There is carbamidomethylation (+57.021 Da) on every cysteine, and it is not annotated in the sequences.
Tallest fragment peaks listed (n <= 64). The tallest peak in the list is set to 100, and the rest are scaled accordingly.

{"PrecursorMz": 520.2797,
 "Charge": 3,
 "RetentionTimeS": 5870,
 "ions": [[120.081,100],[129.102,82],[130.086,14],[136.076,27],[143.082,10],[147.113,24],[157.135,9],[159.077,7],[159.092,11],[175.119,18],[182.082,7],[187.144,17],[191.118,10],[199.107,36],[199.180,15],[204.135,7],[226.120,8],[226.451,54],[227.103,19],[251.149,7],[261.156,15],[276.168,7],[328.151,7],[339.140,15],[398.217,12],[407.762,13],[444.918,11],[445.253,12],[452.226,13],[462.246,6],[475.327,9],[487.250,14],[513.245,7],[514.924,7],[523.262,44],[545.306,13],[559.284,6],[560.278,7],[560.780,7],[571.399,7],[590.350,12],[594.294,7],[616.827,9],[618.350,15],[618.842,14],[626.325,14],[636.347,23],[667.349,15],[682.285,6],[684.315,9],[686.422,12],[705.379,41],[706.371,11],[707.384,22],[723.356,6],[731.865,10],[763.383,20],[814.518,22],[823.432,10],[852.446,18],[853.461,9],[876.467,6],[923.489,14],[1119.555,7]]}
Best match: NSHIAIAFDDTKVK
Confidence in the match: 0.99
Modifications: none
Calculated mass: 1557.8151 Da
Precursor mass error: +1.4 ppm
Share of listed intensity explained: 43%
Bond coverage: 9 of 13
Source protein: Laminin subunit alpha-2 (LAMA2, P24043)
Position in protein: 2771-2784
Precursor neutral mass: 1557.817 Da
Peak labels:
120.081  immonium F
129.102  y1-H2O
130.086  y1-NH3
147.113  y1
339.140  b3
452.226  b4
462.246  y8²⁺
475.327  y4
523.262  b5
545.306  y10-H2O²⁺
590.350  y5
636.347  b6
705.379  y6
707.384  b7
852.446  y7
923.489  y8

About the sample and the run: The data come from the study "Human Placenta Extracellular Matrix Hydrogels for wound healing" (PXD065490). Sample: Homo sapiens. Sample details: material: decellularized placental extracellular matrix. Protease for the digest: trypsin. Instrument of acquisition: Orbitrap Exploris 480.